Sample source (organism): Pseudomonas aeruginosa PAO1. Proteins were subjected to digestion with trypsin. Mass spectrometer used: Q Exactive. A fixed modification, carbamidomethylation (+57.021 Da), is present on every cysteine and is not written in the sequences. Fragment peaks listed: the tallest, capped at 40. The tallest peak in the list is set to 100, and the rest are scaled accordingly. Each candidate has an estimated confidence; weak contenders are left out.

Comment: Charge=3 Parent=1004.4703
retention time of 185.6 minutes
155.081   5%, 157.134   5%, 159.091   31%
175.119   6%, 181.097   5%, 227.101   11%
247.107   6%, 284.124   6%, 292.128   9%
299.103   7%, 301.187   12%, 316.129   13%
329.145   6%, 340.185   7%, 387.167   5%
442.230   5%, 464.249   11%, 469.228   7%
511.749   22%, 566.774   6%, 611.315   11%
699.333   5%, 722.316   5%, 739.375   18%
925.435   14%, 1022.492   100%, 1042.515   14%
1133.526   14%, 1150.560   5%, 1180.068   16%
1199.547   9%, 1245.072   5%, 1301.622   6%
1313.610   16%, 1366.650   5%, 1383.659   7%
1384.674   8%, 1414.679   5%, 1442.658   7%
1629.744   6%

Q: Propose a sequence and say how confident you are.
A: AEGALADALNESGLAWEYQPGEGAFYGPK (secure, 99%)

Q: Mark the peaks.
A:
- 301.187: y(3)
- 464.249: y(4)
- 611.315: y(5)
- 739.375: y(7)
- 925.435: y(9)
- 1022.492: y(10)
- 511.749: y(10)++
- 1150.560: y(11)
- 1313.610: y(12)
- 1442.658: y(13)
- 329.145: b(4)
- 442.230: b(5)
- 699.333: b(8)
- 1199.547: b(13)
- 1383.659: b(15)
- 1133.526: y(11)-NH3
- 566.774: y(11)-H2O++
- 1366.650: b(15)-NH3
- 155.081: PG internal
- 284.124: PGE internal
- 292.128: YQ internal
- 316.129: WE internal
- 387.167: AWE internal
- 159.091: W immonium
- 1384.674: b(15) M+1